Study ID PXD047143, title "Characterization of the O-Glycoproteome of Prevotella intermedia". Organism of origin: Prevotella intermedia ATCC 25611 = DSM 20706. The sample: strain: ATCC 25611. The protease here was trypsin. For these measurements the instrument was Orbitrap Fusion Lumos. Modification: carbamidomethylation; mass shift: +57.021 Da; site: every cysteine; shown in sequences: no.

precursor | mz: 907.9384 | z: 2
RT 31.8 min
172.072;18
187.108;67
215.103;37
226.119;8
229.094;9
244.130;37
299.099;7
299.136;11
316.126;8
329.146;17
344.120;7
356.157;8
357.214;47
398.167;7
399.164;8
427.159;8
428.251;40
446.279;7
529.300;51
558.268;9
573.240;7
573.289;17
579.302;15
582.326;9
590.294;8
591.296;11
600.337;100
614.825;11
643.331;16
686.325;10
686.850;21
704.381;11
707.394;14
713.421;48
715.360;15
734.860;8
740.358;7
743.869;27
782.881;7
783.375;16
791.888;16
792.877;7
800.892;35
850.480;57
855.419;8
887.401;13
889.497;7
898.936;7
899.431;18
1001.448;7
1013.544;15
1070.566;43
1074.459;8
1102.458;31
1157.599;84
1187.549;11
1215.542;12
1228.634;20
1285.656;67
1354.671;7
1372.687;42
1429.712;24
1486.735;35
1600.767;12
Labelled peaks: {"244.130": "y_2", "357.214": "y_3", "428.251": "y_4", "529.300": "y_5", "600.337": "y_6", "713.421": "y_7", "850.480": "y_8", "1013.544": "y_9", "1070.566": "y_10", "1157.599": "y_11", "579.302": "y_11 2+", "1228.634": "y_12", "614.825": "y_12 2+", "1285.656": "y_13", "643.331": "y_13 2+", "1372.687": "y_14", "686.850": "y_14 2+", "1429.712": "y_15", "715.360": "y_15 2+", "1486.735": "y_16", "743.869": "y_16 2+", "1600.767": "y_17", "800.892": "y_17 2+", "215.103": "b_2", "329.146": "b_3", "1102.458": "b_12", "1215.542": "b_13", "226.119": "y_2-H2O", "582.326": "y_6-H2O", "1354.671": "y_14-H2O", "734.860": "y_16-H2O 2+", "791.888": "y_17-H2O 2+", "187.108": "a_2", "1074.459": "a_12", "1187.549": "a_13", "898.936": "parent-H2O 2+", "899.431": "parent-NH3 2+", "172.072": "int NG", "229.094": "int NGG", "316.126": "int NGGS"}
Possible peptides:
1. DVNGGSGASGYHIATALN(-nh3)K [0.75]
2. other [0.25]